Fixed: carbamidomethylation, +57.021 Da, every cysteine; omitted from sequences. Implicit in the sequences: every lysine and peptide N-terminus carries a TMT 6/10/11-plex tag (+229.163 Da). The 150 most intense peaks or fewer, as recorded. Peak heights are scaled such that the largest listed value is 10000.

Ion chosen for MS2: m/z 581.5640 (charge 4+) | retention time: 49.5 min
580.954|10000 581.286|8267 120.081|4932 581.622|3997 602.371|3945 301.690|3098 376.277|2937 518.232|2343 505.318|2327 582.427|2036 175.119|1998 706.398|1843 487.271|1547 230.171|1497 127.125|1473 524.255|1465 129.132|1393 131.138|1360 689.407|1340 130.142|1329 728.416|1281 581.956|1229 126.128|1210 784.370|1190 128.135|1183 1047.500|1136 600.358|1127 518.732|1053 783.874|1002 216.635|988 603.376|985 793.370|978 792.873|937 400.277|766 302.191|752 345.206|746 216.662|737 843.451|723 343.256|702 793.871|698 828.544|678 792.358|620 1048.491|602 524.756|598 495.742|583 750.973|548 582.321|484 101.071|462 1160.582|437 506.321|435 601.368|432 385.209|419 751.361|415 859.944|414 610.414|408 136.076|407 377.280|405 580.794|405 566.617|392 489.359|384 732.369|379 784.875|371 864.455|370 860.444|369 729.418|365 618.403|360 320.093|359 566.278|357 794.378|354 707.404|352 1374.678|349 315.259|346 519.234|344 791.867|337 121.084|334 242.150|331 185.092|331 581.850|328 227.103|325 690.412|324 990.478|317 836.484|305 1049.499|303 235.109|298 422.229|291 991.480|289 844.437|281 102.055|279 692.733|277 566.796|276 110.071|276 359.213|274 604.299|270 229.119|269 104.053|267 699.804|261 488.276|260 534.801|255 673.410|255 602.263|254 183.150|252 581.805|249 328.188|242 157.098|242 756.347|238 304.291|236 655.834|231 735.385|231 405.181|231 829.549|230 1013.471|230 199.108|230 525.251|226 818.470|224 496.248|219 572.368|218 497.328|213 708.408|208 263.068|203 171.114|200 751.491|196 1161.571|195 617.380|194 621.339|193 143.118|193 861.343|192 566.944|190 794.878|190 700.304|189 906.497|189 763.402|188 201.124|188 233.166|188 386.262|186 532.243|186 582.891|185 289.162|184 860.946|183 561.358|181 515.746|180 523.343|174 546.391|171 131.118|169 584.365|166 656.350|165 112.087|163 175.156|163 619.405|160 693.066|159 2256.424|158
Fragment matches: 376.277 [y1 +K]; 505.318 [y2 +E]; 602.371 [y3 +P]; 301.690 [y3 2+]; 689.407 [y4 +S]; 345.206 [y4 2+]; 359.213 [b1 +E]; 487.271 [b2 +Q]; 600.358 [b3 +L]; 728.416 [b4 +Q]; 843.451 [b5 +D]; 990.478 [b6 +M[+15.9949]]; 1047.500 [b7 +G]; 1160.582 [b8 +L]; 1374.678 [b10 +VD]; 584.365 [y3-H2O]; 818.470 [y5-H2O]; 572.368 [a3]; 143.118 [internal GL-CO]; 157.098 [internal SP-CO]; 171.114 [internal GL]; 185.092 [internal SP]; 199.108 [internal PE-CO]; 201.124 [internal DL-CO]; 227.103 [internal PE]; 229.119 [internal DL]; 235.109 [internal FS]; 242.150 [internal QL]; 320.093 [internal DM[+15.9949]G]; 328.188 [internal LVD]; 385.209 [internal GLVD]; 101.071 [immonium Q]; 102.055 [immonium E]; 104.053 [immonium M]; 120.081 [immonium F]; 230.171 [tag ion]; 126.128 [reporter ion]; 127.125 [reporter ion]; 128.135 [reporter ion]; 129.132 [reporter ion]; 130.142 [reporter ion]; 131.138 [reporter ion]; 121.084 [immonium F M+1]; 302.191 [y3 2+ M+1]; 377.280 [y1 M+1]; 488.276 [b2 M+1]; 506.321 [y2 M+1]; 603.376 [y3 M+1]; 690.412 [y4 M+1]; 729.418 [b4 M+1]; 991.480 [b6 M+1]
Likeliest peptide: EQLQDM[+15.9949]GLVDLFSPEK, probability 0.99
Mods: oxidation on M6 | Calculated mass: 2322.2183 Da | Bonds covered: 13 of 15 | Stretches of unproven order: V9-D10, L11-F12

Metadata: Species: Rattus norvegicus. Experimental condition: material: adenohypophysis; multiplexed conditions: negative control and GnRH (gonadorelin) treated. Protein digestion was performed with trypsin. Acquisition: HCD on Q Exactive HF.